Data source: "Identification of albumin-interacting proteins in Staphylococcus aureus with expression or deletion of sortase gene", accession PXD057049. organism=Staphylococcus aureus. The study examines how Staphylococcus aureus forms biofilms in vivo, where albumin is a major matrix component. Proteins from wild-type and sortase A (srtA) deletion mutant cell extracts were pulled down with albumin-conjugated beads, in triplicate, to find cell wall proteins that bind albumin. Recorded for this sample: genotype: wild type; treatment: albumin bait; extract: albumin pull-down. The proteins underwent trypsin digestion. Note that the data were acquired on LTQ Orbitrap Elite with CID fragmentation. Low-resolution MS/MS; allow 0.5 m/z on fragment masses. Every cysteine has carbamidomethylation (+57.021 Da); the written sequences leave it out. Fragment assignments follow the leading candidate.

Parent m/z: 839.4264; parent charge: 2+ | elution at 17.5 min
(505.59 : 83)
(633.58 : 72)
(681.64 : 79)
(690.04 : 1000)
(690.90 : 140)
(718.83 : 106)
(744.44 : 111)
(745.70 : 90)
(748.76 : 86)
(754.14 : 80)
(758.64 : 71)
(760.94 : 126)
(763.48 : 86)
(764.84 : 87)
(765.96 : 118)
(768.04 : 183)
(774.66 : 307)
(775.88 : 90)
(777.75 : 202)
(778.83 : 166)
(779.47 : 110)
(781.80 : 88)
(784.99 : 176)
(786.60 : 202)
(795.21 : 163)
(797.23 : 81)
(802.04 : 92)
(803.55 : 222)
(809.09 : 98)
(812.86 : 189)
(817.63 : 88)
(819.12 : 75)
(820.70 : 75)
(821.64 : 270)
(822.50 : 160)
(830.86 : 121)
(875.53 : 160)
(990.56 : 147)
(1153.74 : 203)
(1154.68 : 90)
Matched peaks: y5 633.58; y7 875.53; y8 990.56; y9 1153.74; y11++ 690.04; b7 803.55; y6-H2O 744.44; y9 13C 1154.68
Possible sequences:
- LGEPKYDLEESKNR (90%)
Modifications: none | Molecular formula: C72H116N20O26 | Calculated mass: 1676.8370 Da | Error: +0.8 ppm | Intensity explained: 33% | Cleavages seen: 5 of 13 | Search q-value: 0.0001 | Species: Staphylococcus aureus | Measured neutral mass: 1676.838 Da